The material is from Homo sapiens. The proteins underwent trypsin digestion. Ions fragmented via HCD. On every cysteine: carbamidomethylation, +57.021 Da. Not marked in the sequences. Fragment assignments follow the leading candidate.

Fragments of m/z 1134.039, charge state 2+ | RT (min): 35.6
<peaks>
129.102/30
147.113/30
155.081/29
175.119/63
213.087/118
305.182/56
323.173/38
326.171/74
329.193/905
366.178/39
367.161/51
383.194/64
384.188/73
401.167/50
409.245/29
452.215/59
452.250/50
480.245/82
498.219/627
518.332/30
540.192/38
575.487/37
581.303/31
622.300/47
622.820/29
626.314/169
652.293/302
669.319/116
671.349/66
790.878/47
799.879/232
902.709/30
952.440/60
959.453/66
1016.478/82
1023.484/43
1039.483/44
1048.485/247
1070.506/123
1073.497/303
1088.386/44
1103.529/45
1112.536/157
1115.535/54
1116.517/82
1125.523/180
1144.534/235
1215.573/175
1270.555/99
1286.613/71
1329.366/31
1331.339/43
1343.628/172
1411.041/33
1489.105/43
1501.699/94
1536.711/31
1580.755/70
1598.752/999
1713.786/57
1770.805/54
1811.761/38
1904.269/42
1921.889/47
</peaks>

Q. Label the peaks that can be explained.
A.
y_1: 175.119
y_3: 329.193
y_7: 671.349
y_11: 959.453
y_12: 1016.478
y_13: 1073.497
y_14: 1144.534
y_15: 1215.573
y_16: 1286.613
y_17: 1343.628
y_19: 1501.699
y_20: 1598.752
y_20 2+: 799.879
y_21: 1713.786
y_22: 1770.805
y_25 2+: 1048.485
b_3: 384.188
b_6: 669.319
y_20-H2O: 1580.755
y_20-H2O 2+: 790.878
y_25-H2O 2+: 1039.483
b_3-H2O: 366.178
b_3-NH3: 367.161
b_4-NH3: 480.245
b_6-NH3: 652.293
prec-NH3 2+: 1125.523
int PG: 155.081
int PD: 213.087
int PDL: 326.171
int PDLG: 383.194
int DLGD: 401.167
int PDLGD: 498.219

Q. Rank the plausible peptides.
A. (+43.01)-KPDLGDPGTGAAAGGGGSSGGLDGPR (prob. 98%)

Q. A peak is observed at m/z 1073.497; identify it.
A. m/z 1073.497 is due to y_13, that is, the last 13 residues (GGGGSSGGLDGPR), charge 1+.

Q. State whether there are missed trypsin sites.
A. Zero missed sites.

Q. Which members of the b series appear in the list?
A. b3 and b6.

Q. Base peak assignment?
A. That's y_20 at m/z 1598.752, in other words the last 20 residues (PGTGAAAGGGGSSGGLDGPR), charge 1+.